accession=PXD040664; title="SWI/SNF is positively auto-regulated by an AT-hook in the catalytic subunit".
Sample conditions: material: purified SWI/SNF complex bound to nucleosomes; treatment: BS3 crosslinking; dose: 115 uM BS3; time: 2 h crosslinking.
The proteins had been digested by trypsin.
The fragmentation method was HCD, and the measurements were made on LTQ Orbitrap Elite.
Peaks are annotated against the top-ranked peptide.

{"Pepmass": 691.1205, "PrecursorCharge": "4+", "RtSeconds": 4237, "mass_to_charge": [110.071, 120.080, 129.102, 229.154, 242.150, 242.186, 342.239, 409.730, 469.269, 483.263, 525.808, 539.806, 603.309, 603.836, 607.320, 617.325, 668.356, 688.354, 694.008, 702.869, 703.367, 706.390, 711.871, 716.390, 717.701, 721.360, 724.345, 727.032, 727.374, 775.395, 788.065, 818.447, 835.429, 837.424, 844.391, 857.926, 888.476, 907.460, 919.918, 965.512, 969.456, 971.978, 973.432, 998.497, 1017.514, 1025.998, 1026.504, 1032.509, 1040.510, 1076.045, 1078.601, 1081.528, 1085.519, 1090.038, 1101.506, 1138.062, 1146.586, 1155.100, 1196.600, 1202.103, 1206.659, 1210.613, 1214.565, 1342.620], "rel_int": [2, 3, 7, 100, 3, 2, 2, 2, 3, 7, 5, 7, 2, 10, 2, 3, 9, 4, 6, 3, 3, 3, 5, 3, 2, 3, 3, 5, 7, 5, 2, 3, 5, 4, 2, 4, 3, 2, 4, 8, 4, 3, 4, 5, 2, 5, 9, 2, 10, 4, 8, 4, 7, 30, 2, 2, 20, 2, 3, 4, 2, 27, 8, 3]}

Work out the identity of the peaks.
229.154 y2 +PL | 342.239 y3 +I | 242.186 b2 +KI | 818.447 b7 | 409.730 b7++ | 965.512 b8 +F | 483.263 b8++ | 1078.601 b9 +L | 539.806 b9++ | 1206.659 b10 +Q | 603.836 b10++ | 668.356 b11++ +E | 711.871 b12++ +S | 857.926 b14++ +YE | 907.460 b15++ +V | 971.978 b16++ +E | 1040.510 b17++ +H | 694.008 b17+++ | 1090.038 b18++ +V | 727.032 b18+++ | 1146.586 b19++ +I | 1210.613 b20++ +Q | 702.869 b12-H2O++ | 1081.528 b18-NH3++ | 1138.062 b19-NH3++ | 1202.103 b20-NH3++ | 242.150 int. LQ | 724.345 int. PHDLNF | 110.071 Imm-H | 120.080 Imm-F | 703.367 b12-H2O++ 13C

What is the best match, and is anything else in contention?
{"KIPHDLNFLQESYEVEHVIQIPL": "high, 99%"}